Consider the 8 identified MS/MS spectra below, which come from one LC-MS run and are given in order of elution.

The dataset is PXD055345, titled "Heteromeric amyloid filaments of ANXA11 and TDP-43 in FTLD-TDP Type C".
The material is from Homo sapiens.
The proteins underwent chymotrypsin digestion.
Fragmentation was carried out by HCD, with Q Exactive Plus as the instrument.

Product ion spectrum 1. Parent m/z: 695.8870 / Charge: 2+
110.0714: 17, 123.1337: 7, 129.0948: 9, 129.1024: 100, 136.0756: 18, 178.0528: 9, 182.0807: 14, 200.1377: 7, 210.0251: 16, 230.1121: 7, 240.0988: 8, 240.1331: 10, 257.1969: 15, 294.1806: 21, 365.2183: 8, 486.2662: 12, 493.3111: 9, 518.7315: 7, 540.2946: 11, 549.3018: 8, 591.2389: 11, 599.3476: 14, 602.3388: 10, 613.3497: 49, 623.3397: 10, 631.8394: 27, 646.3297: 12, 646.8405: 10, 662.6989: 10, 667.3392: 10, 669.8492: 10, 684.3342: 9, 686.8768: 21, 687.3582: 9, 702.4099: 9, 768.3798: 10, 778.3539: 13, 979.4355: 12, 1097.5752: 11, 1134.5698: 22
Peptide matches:
1) KKGGDLPSDKAKF - 0.99
Chemical formula: C62H103N17O19; Matched intensity: 38%; Cleavages seen: 8 of 12; Precursor neutral mass: 1389.759 Da
Assignments: b12++ (613.3497) | y12++ (631.8394) | y11 (1134.5698) | prec-H2O++ (686.8768) | y2 (294.1806) | b2 (257.1969) | b6 (599.3476) | b5 (486.2662) | b11-H2O++ (540.2946) | b11 (1097.5752) | y4 (493.3111) | y3 (365.2183) | b11++ (549.3018)

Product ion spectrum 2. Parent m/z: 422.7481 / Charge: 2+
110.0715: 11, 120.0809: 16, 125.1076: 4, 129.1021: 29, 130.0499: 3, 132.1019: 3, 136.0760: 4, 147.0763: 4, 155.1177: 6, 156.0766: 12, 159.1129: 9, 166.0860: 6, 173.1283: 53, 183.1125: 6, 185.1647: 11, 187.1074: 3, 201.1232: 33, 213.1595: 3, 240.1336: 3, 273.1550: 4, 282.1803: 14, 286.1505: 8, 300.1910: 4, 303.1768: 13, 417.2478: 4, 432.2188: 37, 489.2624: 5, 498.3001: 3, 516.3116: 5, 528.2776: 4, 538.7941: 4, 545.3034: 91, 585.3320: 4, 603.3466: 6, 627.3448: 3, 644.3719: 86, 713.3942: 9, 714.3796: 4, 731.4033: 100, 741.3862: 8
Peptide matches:
1) LSVLERQ - 0.98
Chemical formula: C36H65N11O12; Matched intensity: 79%; Cleavages seen: 6 of 6; Precursor neutral mass: 843.482 Da
Assignments: y6 (731.4033) | y4 (545.3034) | y5 (644.3719) | a2 (173.1283) | y3 (432.2188) | b2 (201.1232) | b3-H2O (282.1803) | y2 (303.1768) | internal-VL-CO (185.1647) | internal-SV-CO (159.1129) | y6-H2O (713.3942) | y2-NH3 (286.1505) | b2-H2O (183.1125) | y1 (147.0763) | y6-NH3 (714.3796) | y4-NH3 (528.2776) | b3 (300.1910) | y4++ (273.1550) | internal-VLER (498.3001) | internal-SV (187.1074) | y1-NH3 (130.0499) | internal-VL (213.1595) | y5-NH3 (627.3448)

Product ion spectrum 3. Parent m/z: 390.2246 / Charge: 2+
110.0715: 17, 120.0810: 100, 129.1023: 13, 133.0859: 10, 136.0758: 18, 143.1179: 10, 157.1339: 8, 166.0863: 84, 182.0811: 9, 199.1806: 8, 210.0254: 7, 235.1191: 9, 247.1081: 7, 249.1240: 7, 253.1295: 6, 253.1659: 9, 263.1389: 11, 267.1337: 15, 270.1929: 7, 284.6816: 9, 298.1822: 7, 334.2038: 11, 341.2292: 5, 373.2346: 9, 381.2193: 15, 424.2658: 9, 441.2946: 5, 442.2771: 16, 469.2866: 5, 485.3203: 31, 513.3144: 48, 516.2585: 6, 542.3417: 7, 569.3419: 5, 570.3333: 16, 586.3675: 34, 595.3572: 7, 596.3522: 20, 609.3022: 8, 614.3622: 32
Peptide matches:
1) RLATATF - 0.95
Chemical formula: C35H58N10O10; Matched intensity: 65%; Cleavages seen: 5 of 6; Precursor neutral mass: 778.435 Da
Assignments: immonium F (120.0810) | y1 (166.0863) | b5 (513.3144) | a6 (586.3675) | b6 (614.3622) | a5 (485.3203) | b6-H2O (596.3522) | b4 (442.2771) | y2 (267.1337) | prec-H2O++ (381.2193) | b2-NH3 (253.1659) | b4-H2O (424.2658) | y2-H2O (249.1240) | b2 (270.1929) | b3 (341.2292)

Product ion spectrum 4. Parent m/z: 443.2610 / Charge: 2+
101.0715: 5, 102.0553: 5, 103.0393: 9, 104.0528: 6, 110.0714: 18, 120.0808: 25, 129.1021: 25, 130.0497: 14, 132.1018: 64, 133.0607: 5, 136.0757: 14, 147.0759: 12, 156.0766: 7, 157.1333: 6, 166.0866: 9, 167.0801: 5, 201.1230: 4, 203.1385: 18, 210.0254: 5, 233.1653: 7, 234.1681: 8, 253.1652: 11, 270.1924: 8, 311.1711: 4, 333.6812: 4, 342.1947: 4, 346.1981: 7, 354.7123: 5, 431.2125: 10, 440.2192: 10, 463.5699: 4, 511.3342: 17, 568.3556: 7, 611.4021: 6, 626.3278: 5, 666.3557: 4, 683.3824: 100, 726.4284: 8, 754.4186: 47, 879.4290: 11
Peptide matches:
1) LRLQGDAL - 0.90
Chemical formula: C38H68N12O12; Matched intensity: 55%; Cleavages seen: 5 of 7; Precursor neutral mass: 884.507 Da
Assignments: b6 (683.3824) | y1 (132.1018) | b7 (754.4186) | y2 (203.1385) | b4 (511.3342) | b2-NH3 (253.1652) | a7 (726.4284) | b2 (270.1924) | b5 (568.3556) | immonium Q (101.0715) | b6++ (342.1947) | b6-NH3 (666.3557) | b6-NH3++ (333.6812)

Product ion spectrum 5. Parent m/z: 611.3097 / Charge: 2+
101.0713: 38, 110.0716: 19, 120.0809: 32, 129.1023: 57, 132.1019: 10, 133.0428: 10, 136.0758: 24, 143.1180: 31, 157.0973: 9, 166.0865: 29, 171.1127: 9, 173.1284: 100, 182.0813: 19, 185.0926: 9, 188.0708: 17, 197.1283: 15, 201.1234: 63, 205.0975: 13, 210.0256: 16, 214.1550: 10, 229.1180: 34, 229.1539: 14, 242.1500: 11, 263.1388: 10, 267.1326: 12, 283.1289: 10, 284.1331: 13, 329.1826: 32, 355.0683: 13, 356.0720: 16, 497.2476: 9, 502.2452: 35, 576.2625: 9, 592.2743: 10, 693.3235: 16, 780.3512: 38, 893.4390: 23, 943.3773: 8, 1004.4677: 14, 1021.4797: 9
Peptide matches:
1) TVQISTKSGDW - 0.99
Chemical formula: C53H84N14O19; Matched intensity: 46%; Cleavages seen: 6 of 10; Precursor neutral mass: 1220.605 Da
Assignments: a2 (173.1284) | b2 (201.1234) | immonium Q (101.0713) | y7 (780.3512) | y9-H2O++ (502.2452) | b3 (329.1826) | y8 (893.4390) | y6 (693.3235) | y9-NH3 (1004.4677) | y1 (205.0975) | internal-QI (242.1500) | internal-QI-CO (214.1550) | y5 (592.2743)

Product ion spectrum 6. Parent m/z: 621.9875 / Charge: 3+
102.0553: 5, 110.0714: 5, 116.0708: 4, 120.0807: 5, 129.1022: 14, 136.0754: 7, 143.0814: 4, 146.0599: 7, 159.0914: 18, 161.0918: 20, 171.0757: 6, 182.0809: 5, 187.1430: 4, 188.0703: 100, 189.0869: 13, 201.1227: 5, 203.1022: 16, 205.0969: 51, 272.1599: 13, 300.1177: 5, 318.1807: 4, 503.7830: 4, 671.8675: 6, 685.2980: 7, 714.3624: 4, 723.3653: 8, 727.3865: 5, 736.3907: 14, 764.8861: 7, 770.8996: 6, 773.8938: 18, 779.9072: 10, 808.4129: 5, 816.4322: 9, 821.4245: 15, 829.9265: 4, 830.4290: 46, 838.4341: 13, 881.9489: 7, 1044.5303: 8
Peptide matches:
1) TSEEEARLKKSADTLW - 0.90
Chemical formula: C80H130N22O29; Matched intensity: 50%; Cleavages seen: 6 of 15; Precursor neutral mass: 1862.941 Da
Assignments: y1 (205.0969) | b15++ (830.4290) | a2 (161.0918) | b14++ (773.8938) | immonium W (159.0914) | b15-H2O++ (821.4245) | y14++ (838.4341) | b2 (189.0869) | b13++ (723.3653) | b9 (1044.5303) | y15++ (881.9489) | b14-H2O++ (764.8861) | b2-H2O (171.0757) | immonium E (102.0553) | b3-H2O (300.1177) | y2 (318.1807) | y14-NH3++ (829.9265) | b13-H2O++ (714.3624)

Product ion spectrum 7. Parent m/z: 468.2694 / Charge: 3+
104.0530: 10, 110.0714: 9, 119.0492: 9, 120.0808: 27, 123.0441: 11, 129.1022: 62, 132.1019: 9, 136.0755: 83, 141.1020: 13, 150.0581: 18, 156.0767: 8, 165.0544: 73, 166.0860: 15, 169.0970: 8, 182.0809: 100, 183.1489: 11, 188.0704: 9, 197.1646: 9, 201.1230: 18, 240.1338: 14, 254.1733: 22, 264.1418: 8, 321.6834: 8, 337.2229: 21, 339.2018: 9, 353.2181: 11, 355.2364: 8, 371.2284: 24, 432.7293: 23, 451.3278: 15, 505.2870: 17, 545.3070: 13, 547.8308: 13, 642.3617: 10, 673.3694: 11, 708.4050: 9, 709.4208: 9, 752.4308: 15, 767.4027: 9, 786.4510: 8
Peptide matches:
1) KELPLQKGDIVY - 0.90
Chemical formula: C65H107N15O19; Matched intensity: 34%; Cleavages seen: 4 of 11; Precursor neutral mass: 1401.786 Da
Assignments: y1 (182.0809) | immonium Y (136.0755) | b3 (371.2284) | b9++ (505.2870) | b2-H2O (240.1338) | b3-H2O (353.2181) | internal-PLQ (339.2018) | b6 (709.4208)

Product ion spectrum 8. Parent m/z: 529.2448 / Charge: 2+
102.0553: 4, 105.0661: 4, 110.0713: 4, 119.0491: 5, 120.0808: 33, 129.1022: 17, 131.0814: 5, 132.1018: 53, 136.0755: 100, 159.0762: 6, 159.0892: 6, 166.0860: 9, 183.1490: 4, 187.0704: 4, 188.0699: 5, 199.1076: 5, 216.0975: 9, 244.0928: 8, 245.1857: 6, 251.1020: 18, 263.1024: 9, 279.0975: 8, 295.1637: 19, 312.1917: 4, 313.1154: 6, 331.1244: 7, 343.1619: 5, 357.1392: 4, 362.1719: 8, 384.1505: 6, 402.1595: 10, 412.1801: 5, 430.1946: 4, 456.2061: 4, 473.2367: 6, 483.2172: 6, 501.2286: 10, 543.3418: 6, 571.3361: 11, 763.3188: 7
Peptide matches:
1) ASGGEVFDYL - 0.95
Chemical formula: C48H68N10O17; Matched intensity: 76%; Cleavages seen: 6 of 9; Precursor neutral mass: 1056.475 Da
Assignments: immonium Y (136.0755) | y1 (132.1018) | immonium F (120.0808) | y2 (295.1637) | internal-DY-CO (251.1020) | b5 (402.1595) | b6 (501.2286) | internal-FD (263.1024) | b3 (216.0975) | internal-DY (279.0975) | internal-GGE (244.0928) | internal-VFD (362.1719) | b8 (763.3188) | internal-SGGE (331.1244) | b5-H2O (384.1505) | b6-H2O (483.2172) | a6 (473.2367) | b2 (159.0762) | internal-GGEV (343.1619) | a2 (131.0814) | internal-GE (187.0704) | immonium E (102.0553)